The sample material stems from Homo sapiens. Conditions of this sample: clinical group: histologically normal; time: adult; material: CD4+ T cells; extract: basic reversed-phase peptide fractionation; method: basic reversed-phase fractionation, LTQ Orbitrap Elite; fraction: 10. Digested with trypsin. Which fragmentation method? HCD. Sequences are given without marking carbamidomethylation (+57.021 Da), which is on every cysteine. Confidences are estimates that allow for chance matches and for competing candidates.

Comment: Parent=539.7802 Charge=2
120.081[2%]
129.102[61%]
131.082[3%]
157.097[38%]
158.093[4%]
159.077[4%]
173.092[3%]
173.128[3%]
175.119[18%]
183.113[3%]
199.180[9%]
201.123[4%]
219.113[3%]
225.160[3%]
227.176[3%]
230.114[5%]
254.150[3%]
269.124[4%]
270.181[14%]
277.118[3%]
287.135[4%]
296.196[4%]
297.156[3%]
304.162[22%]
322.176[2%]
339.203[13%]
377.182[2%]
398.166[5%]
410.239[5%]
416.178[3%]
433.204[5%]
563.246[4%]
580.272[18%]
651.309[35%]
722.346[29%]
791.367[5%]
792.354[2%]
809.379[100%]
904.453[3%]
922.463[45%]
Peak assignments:
y7	809.379
a1	129.102
y8	922.463
b1	157.097
y5	651.309
y6	722.346
y2	304.162
y1	175.119
y4	580.272
b2	270.181
b3-H2O	339.203
y3	433.204
b4-H2O	410.239
SAA internal	230.114
y7-H2O	791.367
y4-NH3	563.246
y2-NH3	287.135
IS internal	201.123
SA internal	159.077
y1-NH3	158.093
y3-NH3	416.178
FE internal	277.118
IS-H2O internal	183.113
IS-CO internal	173.128
SA-CO internal	131.082
AF internal	219.113
imm(F)	120.081
SAAF internal	377.182
y7-NH3	792.354
Best candidate: (carb)-IISAAFEER
Reliability: 99%
Modifications: carbamylation on the N-terminus
Formula: C47H75N13O16
Calculated monoisotopic mass: 1077.5455 Da
Mass error: +0.3 ppm
Cleavages seen: 8 of 8
Species: Homo sapiens